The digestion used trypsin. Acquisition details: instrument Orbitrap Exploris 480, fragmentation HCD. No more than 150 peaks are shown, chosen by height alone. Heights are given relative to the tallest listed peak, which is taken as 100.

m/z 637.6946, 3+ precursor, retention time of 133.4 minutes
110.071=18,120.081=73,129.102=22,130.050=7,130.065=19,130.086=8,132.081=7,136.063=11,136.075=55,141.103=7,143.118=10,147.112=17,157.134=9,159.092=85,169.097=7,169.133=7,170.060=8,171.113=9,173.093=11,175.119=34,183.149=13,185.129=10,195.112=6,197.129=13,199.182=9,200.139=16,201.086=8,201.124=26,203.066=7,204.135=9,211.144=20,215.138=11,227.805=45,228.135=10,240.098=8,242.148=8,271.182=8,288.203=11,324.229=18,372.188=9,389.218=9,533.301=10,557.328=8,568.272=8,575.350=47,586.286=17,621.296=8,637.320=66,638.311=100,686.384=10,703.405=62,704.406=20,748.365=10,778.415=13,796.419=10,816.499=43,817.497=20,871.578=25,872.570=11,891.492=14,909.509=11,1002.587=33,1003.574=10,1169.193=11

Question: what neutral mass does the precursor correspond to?
1910.062 Da, i.e. (m/z − 1.00728) × 3.

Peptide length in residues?
Length: 17 residues.

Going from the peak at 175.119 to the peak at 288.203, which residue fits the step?
That is a gap of 113.084, so it matches leucine or isoleucine (L/I) (residue mass 113.084).

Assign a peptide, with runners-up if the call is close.
1. QEGLSAPLLWLQSSLIR (very high)

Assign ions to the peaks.
159.092 is imm W, 703.405 is y6+, 575.350 is y5+, 816.499 is y7+, 175.119 is y1+, 1002.587 is y8+, 817.497 is y7+ iso1, 704.406 is y6+ iso1, 324.229 is int PLL, 586.286 is b6+, 891.492 is b9-H2O+, 778.415 is b8-H2O+, 909.509 is b9+, 288.203 is y2+, 686.384 is y6-NH3+, 796.419 is b8+, 568.272 is b6-H2O+, 240.098 is b2-H2O+